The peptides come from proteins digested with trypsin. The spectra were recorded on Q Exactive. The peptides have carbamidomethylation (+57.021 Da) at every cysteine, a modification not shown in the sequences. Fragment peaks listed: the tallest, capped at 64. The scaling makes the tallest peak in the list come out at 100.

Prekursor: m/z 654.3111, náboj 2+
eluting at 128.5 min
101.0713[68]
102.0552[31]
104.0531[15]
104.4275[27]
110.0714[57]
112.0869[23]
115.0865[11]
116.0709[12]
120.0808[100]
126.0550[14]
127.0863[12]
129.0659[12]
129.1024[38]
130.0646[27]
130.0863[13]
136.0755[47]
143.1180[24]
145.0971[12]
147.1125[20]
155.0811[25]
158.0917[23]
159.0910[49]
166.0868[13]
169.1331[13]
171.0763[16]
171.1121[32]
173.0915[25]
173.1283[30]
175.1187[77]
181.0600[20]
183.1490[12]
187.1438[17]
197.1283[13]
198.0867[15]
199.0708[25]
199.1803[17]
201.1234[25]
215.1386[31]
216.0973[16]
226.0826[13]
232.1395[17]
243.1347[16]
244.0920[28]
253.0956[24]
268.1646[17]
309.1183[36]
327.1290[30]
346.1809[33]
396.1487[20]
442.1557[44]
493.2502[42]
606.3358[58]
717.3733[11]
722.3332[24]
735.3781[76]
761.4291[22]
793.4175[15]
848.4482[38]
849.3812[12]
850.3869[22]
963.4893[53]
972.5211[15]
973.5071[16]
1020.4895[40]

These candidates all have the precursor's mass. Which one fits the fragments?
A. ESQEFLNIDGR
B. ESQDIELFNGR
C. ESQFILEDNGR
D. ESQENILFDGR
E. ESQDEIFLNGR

B.

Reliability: highly likely
Peak identities: [(120.0808, "F immonium"), (175.1187, "y1"), (735.3781, "y6"), (101.0713, "Q immonium"), (606.3358, "y5"), (963.4893, "y8"), (442.1557, "b4-H2O"), (493.2502, "y4"), (848.4482, "y7"), (346.1809, "y3"), (102.0552, "a1"), (327.1290, "b3-H2O"), (199.0708, "b2-H2O"), (112.0869, "R-NH3 immonium"), (158.0917, "y1-NH3"), (232.1395, "y2"), (717.3733, "y6-H2O")]